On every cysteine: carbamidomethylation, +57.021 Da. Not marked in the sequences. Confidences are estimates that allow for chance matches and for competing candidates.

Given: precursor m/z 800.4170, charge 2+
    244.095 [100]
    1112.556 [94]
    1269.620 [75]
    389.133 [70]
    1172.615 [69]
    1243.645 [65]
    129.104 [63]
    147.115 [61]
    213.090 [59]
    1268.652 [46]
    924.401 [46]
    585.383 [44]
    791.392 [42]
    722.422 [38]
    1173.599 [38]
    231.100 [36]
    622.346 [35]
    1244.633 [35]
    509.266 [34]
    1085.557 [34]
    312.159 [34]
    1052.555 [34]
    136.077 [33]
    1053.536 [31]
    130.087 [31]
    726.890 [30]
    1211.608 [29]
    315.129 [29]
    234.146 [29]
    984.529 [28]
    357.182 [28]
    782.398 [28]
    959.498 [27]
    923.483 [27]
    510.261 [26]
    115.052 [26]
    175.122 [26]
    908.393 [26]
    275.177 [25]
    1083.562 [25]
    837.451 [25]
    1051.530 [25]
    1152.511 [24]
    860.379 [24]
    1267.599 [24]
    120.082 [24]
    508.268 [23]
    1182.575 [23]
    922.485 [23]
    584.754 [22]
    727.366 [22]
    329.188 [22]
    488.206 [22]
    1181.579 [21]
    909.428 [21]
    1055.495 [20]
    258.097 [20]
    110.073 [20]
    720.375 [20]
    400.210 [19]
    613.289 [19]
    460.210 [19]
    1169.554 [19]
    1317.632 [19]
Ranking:
* GGEIASTFDHPELVK (near certain)
Modifications: none; Theoretical neutral mass: 1598.7940 Da; Share of listed intensity explained: 33%; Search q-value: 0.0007; Protein: T-complex protein 1 subunit beta (CCT2, P78371); Protein positions: 328-342; Organism: Homo sapiens; Neutral mass: 1598.819 Da; Residues the ladder does not order: H10-V14
Peaks accounted for: 244.095 [b3] | 1172.615 [y10] | 1243.645 [y11] | 129.104 [y1-H2O] | 147.115 [y1] | 791.392 [prec-H2O++] | 722.422 [y6] | 1085.557 [y9] | 130.087 [y1-NH3] | 984.529 [y8] | 357.182 [b4] | 115.052 [b2] | 837.451 [y7] | 860.379 [b9-H2O] | 120.082 [imm. F] | 727.366 [b14++] | 329.188 [a4] | 110.073 [imm. H]

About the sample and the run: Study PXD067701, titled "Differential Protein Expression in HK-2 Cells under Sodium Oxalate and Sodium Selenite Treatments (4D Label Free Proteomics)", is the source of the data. Sample from Homo sapiens. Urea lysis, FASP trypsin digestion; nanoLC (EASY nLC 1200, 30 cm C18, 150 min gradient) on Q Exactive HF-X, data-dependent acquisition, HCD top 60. The sample: strain: HK-2; material: cells. Protease used: trypsin. Peptides were fragmented with HCD.